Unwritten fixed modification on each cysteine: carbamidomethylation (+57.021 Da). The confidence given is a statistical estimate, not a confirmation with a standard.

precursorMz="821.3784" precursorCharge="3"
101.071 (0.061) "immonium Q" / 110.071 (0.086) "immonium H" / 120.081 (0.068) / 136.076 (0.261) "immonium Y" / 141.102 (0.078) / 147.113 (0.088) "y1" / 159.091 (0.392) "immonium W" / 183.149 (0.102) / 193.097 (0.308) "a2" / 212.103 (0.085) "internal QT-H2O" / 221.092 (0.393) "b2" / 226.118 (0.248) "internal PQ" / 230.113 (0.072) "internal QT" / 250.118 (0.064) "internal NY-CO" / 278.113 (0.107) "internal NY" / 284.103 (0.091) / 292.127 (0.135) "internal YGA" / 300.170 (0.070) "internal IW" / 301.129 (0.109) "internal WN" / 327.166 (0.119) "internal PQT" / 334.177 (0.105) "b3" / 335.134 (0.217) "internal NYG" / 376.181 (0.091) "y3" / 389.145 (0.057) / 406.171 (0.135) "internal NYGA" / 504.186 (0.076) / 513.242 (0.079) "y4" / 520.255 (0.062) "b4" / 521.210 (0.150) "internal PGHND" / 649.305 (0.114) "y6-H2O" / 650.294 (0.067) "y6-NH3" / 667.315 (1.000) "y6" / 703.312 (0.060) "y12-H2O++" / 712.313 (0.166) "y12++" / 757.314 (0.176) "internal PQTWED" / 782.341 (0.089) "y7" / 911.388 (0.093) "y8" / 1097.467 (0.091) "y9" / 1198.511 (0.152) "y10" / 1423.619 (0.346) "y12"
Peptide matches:
- GYIWNYGAIPQTWEDPGHNDK isolated at M+1 (strong)
Modified residues: none | Molecular formula: C113H153N29O34 | Calculated mass: 2460.1135 Da | Organism: Homo sapiens | Residues whose order the peaks leave open: G1-Y2, N5-I9, P10-Q11, P16-G17, N19-D20

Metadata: This sample is of Homo sapiens origin. Sample details: material: T lymphocyte nuclei; extract: TiO2 phosphopeptide enrichment; silac mix: resting vs IL-2 stimulated 5 min. Enzyme: trypsin. Fragmentation | HCD.